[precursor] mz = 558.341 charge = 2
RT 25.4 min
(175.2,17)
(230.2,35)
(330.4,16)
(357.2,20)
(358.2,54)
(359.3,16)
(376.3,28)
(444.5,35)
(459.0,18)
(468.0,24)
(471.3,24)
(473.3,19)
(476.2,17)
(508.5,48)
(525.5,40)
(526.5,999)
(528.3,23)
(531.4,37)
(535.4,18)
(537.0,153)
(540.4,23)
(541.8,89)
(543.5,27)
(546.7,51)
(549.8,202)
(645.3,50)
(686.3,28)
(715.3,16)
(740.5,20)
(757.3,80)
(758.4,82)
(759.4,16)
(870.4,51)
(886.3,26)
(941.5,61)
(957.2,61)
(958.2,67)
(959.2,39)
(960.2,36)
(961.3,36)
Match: (tmt)-QLGSAALAR [99%]
PTMs: a TMT 6/10/11-plex tag on the N-terminus; Theoretical neutral mass: 1114.6661 Da; Cleavages seen: 7 of 8; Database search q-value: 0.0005; Protein match: ADP-ribosylation factor GTPase-activating protein 2 (ARFGAP2, Q8N6H7); Order not shown by the fragments: S4-A5
Matched peaks: 358.2: b1 | 471.3: b2 | 528.3: b3 | 645.3: y7 | 686.3: b5 | 757.3: b6 | 758.4: y8 | 759.4: y8 13C | 870.4: b7 | 941.5: b8

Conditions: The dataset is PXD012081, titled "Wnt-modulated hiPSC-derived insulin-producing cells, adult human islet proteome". Species sampled: Homo sapiens. Conditions of this sample: run type: fraction series; material: hiPSC-derived pancreatic endocrine cells and adult pancreatic islets (mixed in TMT pool); extract: basic pH reversed-phase peptide fraction. Digestion was done with trypsin. How were the spectra acquired? On Orbitrap Fusion, using CID. The fragment scans are low resolution (about ±0.5 m/z).